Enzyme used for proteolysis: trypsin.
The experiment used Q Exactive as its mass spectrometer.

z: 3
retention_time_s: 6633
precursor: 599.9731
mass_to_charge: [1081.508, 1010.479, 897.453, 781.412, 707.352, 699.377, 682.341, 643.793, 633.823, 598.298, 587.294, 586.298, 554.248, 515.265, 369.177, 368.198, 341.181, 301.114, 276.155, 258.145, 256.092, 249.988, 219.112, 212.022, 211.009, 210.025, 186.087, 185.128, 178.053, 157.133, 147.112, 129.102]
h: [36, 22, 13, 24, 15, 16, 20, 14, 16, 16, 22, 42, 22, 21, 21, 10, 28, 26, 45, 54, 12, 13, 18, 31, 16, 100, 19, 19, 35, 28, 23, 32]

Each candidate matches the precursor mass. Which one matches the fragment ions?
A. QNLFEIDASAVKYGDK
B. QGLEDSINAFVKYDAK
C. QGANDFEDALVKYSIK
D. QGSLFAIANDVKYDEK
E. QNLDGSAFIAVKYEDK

Answer D: QGSLFAIANDVKYDEK. For the b and y ions, the match counts are 1 for A, 2 for B, 2 for C, 8 for D and 4 for E.

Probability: 99%
Fragment matches:
mz,ion
147.112,y(1)
276.155,y(2)
554.248,y(4)
682.341,y(5)
781.412,y(6)
1010.479,y(8)
1081.508,y(9)
186.087,b(2)
129.102,y(1)-H2O
258.145,y(2)-H2O
256.092,b(3)-NH3
368.198,b(4)-H2O
369.177,b(4)-NH3
515.265,b(5)-H2O
586.298,b(6)-H2O
699.377,b(7)-H2O
157.133,internal AI-CO
185.128,internal AI
219.112,internal FA
301.114,internal AND